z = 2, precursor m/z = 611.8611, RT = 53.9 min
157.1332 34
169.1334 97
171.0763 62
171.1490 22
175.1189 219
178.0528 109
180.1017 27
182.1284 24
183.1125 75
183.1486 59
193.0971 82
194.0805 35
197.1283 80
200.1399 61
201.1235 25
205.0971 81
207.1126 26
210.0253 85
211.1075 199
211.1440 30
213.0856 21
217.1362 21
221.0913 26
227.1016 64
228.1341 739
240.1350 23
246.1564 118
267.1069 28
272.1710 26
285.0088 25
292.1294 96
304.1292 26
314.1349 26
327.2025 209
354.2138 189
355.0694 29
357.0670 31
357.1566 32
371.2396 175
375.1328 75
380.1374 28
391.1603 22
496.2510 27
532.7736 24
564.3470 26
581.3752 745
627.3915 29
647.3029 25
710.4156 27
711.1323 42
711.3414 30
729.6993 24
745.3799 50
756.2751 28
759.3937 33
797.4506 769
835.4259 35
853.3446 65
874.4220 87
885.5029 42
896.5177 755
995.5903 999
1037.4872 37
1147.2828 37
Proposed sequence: VQVVSEPIPVR
Conf.: 0.99
PTMs: none | Chemical formula: C55H95N15O16 | Mass error: -0.4 ppm | Matched intensity: 74% | Backbone bonds with an ion: 7 of 10 | Measured neutral mass: 1221.708 Da | Order not shown by the fragments: V1-Q2, P7-I8, P9-V10
Fragment annotation: 169.1334 [internal PV-CO]; 175.1189 [y1]; 183.1486 [internal PI-CO]; 197.1283 [internal PV]; 200.1399 [a2]; 211.1075 [b2-NH3]; 211.1440 [internal PI]; 227.1016 [internal EP]; 228.1341 [b2]; 314.1349 [internal SEP]; 327.2025 [b3]; 354.2138 [y3-NH3]; 371.2396 [y3]; 564.3470 [y5-NH3]; 581.3752 [y5]; 710.4156 [y6]; 797.4506 [y7]; 896.5177 [y8]; 995.5903 [y9]

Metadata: The study asks how the proteome of the anoxia-tolerant crucian carp responds to anoxia and reoxygenation. Brain, heart and liver from fish kept in normoxia, five days of anoxia, or five days of anoxia plus one day of reoxygenation (six fish per group) were analysed by label-free proteomics. Recorded for this sample: organism: Carassius carassius. Enzymatic digestion was performed using trypsin. MS/MS acquired on Q Exactive.